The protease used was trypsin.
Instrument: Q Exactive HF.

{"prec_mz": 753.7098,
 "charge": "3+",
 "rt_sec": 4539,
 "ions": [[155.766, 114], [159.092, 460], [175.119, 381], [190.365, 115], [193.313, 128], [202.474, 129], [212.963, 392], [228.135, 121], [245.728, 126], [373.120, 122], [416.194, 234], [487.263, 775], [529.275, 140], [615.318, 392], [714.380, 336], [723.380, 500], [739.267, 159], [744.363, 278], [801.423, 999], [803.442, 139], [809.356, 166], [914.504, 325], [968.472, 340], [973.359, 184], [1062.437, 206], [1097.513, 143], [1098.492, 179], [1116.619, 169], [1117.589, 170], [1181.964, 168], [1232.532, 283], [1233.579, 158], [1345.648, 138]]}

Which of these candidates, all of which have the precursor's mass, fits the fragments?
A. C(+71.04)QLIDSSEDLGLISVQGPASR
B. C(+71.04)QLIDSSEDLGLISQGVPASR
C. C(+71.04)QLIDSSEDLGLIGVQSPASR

C(+71.04)QLIDSSEDLGLISVQGPASR, candidate A. Matched b and y ions per candidate: 11 for A, 9 for B and 8 for C.

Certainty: 0.90
Identified fragments:
y1 175.119
y5 487.263
y6 615.318
y7 714.380
y8 801.423
y9 914.504
b3 416.194
b4 529.275
b9 1062.437
b11 1232.532
b12 1345.648
int. VQ 228.135